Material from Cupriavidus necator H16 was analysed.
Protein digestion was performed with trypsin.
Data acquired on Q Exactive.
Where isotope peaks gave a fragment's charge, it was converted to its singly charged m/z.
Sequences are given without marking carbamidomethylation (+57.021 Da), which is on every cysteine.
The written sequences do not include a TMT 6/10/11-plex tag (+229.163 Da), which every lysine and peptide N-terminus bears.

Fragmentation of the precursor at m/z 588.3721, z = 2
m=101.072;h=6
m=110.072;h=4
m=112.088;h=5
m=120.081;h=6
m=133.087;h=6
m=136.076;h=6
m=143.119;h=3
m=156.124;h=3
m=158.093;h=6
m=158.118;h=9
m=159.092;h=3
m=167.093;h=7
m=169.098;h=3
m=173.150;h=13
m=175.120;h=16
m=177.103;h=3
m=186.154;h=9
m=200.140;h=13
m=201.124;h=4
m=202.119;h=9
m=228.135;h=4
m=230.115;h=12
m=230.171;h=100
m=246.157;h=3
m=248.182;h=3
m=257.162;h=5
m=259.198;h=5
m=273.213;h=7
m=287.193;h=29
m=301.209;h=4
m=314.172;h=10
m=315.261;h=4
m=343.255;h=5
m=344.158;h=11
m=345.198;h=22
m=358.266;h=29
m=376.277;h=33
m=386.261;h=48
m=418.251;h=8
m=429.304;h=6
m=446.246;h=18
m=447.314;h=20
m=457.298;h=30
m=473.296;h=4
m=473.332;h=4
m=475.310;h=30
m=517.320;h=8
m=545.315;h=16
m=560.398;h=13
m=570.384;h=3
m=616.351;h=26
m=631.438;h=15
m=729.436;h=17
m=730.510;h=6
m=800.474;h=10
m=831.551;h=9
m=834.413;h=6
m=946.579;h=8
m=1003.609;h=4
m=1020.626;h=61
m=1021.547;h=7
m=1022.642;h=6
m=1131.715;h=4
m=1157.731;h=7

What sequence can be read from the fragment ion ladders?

The precursor's neutral mass is 1174.730 Da, given m/z 588.3721 and charge 2+.

Take water plus a proton (19.018) as the start and read the y series from the C-terminus:
y1 376.277: +357.259 = K(+229.16)
y2 447.314: +71.037 = A
y3 560.398: +113.084 = L/I
y4 631.438: +71.040 = A
y5 730.510: +99.072 = V
y6 831.551: +101.041 = T
Beyond the last y ion, up to the whole peptide (MH+): 344.19 = D with the terminal +229.16

b series, N-terminal end first, starting from the mass of a proton (1.007):
b1 345.198: +344.191 = D with the terminal +229.16
b2 446.246: +101.048 = T
b3 545.315: +99.069 = V
b4 616.351: +71.036 = A
b5 729.436: +113.085 = L/I
b6 800.474: +71.038 = A
From: last b ion; to: whole peptide (MH+ - H2O); difference: 357.25 = K(+229.16)

The spectrum is assigned to DTVALAK, calculated mass 1174.733 Da. The ladders do not distinguish L from I.

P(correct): 0.99
What each peak is:
- whole tag, 230.171
- b1, 345.198
- y1-18, 358.266
- y1, 376.277
- a2, 418.251
- y2-18, 429.304
- b2, 446.246
- y2, 447.314
- a3, 517.320
- b3, 545.315
- y3, 560.398
- b4, 616.351
- y4, 631.438
- b5, 729.436
- y5, 730.510
- b6, 800.474
- y6, 831.551